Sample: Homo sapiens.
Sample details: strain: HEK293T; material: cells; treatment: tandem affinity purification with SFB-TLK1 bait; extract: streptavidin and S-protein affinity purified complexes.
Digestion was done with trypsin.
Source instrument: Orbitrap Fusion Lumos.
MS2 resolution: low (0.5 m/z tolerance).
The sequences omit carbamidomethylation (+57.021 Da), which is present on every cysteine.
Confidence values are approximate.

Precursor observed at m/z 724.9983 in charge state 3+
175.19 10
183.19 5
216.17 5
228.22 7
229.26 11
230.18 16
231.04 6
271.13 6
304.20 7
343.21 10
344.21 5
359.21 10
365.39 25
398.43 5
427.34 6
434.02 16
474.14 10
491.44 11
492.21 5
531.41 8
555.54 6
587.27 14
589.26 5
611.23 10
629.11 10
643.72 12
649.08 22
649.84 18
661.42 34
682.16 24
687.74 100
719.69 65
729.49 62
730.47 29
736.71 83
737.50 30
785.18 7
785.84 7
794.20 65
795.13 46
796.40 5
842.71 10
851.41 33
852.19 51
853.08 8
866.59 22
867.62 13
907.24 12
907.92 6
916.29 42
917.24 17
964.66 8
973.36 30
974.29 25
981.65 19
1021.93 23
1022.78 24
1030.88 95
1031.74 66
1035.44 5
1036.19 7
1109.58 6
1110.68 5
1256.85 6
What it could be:
* INN[Deamidated]EDN[Deamidated]SQFKDHPTLNER: 0.35
* INN[Deamidated]EDNSQ[Deamidated]FKDHPTLNER: 0.25
* IN[Deamidated]NEDN[Deamidated]SQFKDHPTLNER: 0.20
* IN[Deamidated]NEDNSQ[Deamidated]FKDHPTLNER: 0.15
These differ only in where the modification sits.
Source protein: Serine/threonine-protein kinase tousled-like 1 (TLK1, Q9UKI8) | Residues: 438-455
Labelled peaks, assuming the first: y1 = 175.19, y2 = 304.20, y4 = 531.41, y6 = 729.49, y6²⁺ = 365.39, y7 = 866.59, y7²⁺ = 434.02, y8 = 981.65, y9 = 1109.58, y9²⁺ = 555.54, y10 = 1256.85, y10²⁺ = 629.11, y12²⁺ = 736.71, y13²⁺ = 794.20, y14²⁺ = 851.41, y15²⁺ = 916.29, y15³⁺ = 611.23, y16²⁺ = 973.36, y17²⁺ = 1030.88, y17³⁺ = 687.74, b2 = 228.22, b3 = 343.21, b5 = 587.27, y13-H2O²⁺ = 785.18, y14-H2O²⁺ = 842.71, y15-H2O²⁺ = 907.24, y8²⁺ or y12³⁺ = 491.44, y16-H2O²⁺ or y8-NH3 = 964.66, y6 13C = 730.47, y7 13C = 867.62, y9 13C = 1110.68